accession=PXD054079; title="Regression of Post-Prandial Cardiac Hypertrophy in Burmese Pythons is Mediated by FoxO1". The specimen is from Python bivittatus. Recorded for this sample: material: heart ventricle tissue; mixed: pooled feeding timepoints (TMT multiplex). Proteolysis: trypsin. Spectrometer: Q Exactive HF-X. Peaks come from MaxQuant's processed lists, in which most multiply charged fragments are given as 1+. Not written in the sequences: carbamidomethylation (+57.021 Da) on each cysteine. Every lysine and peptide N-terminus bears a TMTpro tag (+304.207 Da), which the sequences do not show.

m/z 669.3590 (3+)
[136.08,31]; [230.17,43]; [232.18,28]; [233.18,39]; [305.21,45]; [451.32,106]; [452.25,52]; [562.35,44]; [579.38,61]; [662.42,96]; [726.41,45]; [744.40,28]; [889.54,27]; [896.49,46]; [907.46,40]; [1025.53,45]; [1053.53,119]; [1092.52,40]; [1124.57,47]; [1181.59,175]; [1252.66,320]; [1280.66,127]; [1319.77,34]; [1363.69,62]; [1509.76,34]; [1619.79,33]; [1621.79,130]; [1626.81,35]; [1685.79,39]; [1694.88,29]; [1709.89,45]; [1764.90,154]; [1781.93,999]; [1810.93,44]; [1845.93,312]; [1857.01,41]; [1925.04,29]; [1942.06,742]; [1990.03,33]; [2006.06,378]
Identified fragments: 136.08 [imm(Y)], 305.21 [whole tag], 451.32 [y1], 562.35 [y2-NH3], 579.38 [y2], 662.42 [y3-CH4SO], 726.41 [y3], 744.40 [b4-NH3], 889.54 [y6-CH4SO], 907.46 [b5-NH3], 1025.53 [a6], 1053.53 [b6], 1124.57 [b7], 1181.59 [b8], 1252.66 [a9], 1280.66 [b9], 1363.69 [b10-CH4SO], 2006.06 [p]
Putative IDs:
1) NREGYEAGVM[Oxidation]QK [very high]
Modifications: oxidation on M10 | Elemental formula: C73[13C]14H142N20[15N]4O27S | Calculated monoisotopic mass: 2005.0548 Da | Share of listed intensity explained: 38% | Backbone bonds with an ion: 6 of 11 | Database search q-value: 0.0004 | Order taken from the database: N1-E6